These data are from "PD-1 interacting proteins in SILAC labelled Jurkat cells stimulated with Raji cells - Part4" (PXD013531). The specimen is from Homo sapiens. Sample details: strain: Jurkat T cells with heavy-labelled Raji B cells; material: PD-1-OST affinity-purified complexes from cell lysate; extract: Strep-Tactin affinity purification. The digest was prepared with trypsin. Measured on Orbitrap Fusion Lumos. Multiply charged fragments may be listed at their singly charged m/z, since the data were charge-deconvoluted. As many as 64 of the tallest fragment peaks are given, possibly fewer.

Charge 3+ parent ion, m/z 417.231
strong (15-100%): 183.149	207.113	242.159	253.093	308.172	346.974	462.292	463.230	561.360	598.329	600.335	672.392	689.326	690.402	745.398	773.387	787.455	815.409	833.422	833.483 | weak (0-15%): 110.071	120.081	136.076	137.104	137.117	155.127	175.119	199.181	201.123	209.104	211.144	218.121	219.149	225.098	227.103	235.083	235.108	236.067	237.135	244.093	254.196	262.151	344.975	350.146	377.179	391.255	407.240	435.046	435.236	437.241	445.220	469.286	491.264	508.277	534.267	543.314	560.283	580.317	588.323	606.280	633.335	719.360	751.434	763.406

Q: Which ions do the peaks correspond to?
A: y1 +K(+8.01) 155.127 | y2 +V 254.196 | y3 +H 391.255 | y4 +A 462.292 | y5 +V 561.360 | y6 +E 690.402 | y7 +P 787.455 | b2 +DH 253.093 | b3 +P 350.146 | b4 +L 463.230 | b5 +P 560.283 | b6 +E 689.326 | y1-H2O 137.117 | y6-H2O 672.392 | b2-H2O 235.083 | b4-H2O 445.220 | a2 225.098 | a4 435.236 | int. VAH 308.172 | int. VAHV 407.240 | int. PLPE 437.241 | int. PEVAH 534.267 | int. PEVAHV 633.335 | imm. H 110.071

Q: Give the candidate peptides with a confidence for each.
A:
* DHPLPEVAHVK(+8.01), confident

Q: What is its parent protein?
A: Cytochrome c oxidase subunit 4 isoform 1, mitochondrial (COX4I1, P13073), residues 43 to 53.

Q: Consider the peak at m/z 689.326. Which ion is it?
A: Peak at m/z 689.326, assigned b6: the first 6 residues (DHPLPE), charge 1+.

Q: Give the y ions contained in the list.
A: y1, y2, y3, y4, y5, y6 and y7.

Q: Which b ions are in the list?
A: b2, b3, b4, b5 and b6.